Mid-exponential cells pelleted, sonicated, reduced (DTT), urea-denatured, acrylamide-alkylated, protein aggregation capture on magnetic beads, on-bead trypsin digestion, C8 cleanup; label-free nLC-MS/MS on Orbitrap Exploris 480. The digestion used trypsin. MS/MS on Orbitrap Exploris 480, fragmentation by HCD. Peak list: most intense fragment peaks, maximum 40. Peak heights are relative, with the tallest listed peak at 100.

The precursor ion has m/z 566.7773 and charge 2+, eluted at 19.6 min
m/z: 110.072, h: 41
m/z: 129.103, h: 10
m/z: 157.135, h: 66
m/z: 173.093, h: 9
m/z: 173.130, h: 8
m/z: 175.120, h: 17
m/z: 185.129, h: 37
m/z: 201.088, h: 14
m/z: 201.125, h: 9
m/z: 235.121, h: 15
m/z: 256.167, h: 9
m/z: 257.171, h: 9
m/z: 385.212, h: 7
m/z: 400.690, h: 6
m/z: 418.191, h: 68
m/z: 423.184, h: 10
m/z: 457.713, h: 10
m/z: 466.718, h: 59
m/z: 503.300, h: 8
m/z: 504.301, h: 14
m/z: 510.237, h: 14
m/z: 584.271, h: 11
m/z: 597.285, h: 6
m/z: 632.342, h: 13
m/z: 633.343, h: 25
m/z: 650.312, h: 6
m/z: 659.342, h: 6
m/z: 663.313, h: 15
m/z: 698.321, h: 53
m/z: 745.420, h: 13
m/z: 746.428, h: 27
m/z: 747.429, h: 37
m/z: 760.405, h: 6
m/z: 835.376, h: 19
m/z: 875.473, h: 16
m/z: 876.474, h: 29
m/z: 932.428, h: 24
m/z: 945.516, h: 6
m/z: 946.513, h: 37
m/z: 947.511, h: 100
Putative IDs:
1) ISPHNFMMR: very strong
Mods: none
Error: +7.3 ppm
Bonds covered: 6 of 8
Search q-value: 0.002
Precursor neutral mass: 1131.540 Da
Peptide ends: one end was not made by the enzyme
Identified fragments: 418.191 -> y6++ | 466.718 -> y7++ | 698.321 -> y5 | 110.072 -> imm. H | 932.428 -> y7 | 835.376 -> y6 | 175.120 -> y1 | 510.237 -> y8++ | 584.271 -> y4 | 201.125 -> b2 | 173.130 -> a2